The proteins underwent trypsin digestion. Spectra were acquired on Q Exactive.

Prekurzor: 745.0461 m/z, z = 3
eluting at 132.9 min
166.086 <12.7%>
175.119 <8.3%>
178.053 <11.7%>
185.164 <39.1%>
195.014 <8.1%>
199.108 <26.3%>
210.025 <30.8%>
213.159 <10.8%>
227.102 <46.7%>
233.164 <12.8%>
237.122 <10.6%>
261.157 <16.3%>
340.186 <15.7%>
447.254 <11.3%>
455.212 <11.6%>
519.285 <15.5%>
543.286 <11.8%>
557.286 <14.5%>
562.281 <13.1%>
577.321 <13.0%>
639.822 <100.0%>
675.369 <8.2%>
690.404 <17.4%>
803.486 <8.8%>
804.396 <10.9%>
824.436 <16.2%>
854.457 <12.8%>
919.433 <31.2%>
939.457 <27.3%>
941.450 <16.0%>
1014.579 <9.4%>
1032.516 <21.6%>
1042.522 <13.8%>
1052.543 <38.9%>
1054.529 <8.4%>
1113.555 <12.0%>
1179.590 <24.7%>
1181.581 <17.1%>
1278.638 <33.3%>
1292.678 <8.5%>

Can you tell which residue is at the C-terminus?
K, lysine.

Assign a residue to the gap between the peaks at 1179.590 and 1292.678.
With a residue mass of 113.084, leucine or isoleucine (L/I) matches the gap of 113.088.

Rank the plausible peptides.
EAKANAPC(+57.02)VIFIDELDSVGGK
Match probability: 99%

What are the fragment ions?
1052.543 -> y20 2+, 919.433 -> y9, 1179.590 -> y11, 1032.516 -> y10, 261.157 -> y3, 941.450 -> b9, 562.281 -> y6, 447.254 -> y5, 804.396 -> y8, 1292.678 -> y12, 1054.529 -> b10, 675.369 -> y7

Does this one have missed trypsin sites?
1: after K3.

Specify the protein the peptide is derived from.
ATP-dependent zinc metalloprotease YME1L1 (YME1L1, Q96TA2, Homo sapiens), residues 426 to 446 (not unique: other genes encoding it, 1).